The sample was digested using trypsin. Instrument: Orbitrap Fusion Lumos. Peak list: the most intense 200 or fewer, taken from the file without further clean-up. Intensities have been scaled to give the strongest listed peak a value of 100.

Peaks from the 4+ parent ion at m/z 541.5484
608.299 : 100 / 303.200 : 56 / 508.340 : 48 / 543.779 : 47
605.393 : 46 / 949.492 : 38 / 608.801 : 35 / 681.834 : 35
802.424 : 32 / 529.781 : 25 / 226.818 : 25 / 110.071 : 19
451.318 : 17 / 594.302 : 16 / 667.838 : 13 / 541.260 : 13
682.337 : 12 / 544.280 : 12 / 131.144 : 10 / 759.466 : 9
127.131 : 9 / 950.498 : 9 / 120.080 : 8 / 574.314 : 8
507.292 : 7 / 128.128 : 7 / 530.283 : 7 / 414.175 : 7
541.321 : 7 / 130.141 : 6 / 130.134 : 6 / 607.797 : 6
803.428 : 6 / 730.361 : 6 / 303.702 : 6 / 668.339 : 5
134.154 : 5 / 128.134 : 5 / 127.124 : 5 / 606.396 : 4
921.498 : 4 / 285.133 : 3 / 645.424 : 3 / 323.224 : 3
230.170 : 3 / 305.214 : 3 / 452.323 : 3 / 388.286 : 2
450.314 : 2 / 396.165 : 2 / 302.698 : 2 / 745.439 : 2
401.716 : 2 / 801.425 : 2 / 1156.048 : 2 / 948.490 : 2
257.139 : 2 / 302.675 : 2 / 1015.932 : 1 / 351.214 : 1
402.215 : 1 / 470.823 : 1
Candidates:
- [TMTpro]-Q[Ammonia-loss]SALDFHEFPVPGK[TMTpro]	70%
Neutral mass: 2162.164 Da
Explained peaks: imm(H) = 110.07; imm(F) = 120.08; reporter = 127.12; reporter = 127.13; reporter = 128.13; reporter = 128.13; reporter = 130.13; reporter = 130.14; reporter = 131.14; reporter = 134.15; internal FH-CO = 257.14; internal FH = 285.13; y3++ = 303.20; y3++ 13C = 303.70; intact tag = 305.21; internal FHE-H2O = 396.17; internal FHE = 414.18; y1 = 451.32; y1 13C = 452.32; y2 = 508.34; b7++ = 543.78; b7++ 13C = 544.28; b3 = 574.31; y3 = 605.39; y3 13C = 606.40; b8++ = 608.30; b8++ 13C = 608.80; b9++ = 681.83; b9++ 13C = 682.34; b10++ = 730.36; b5 = 802.42; b5 13C = 803.43; a6 = 921.50; b6 = 949.49; b6 13C = 950.50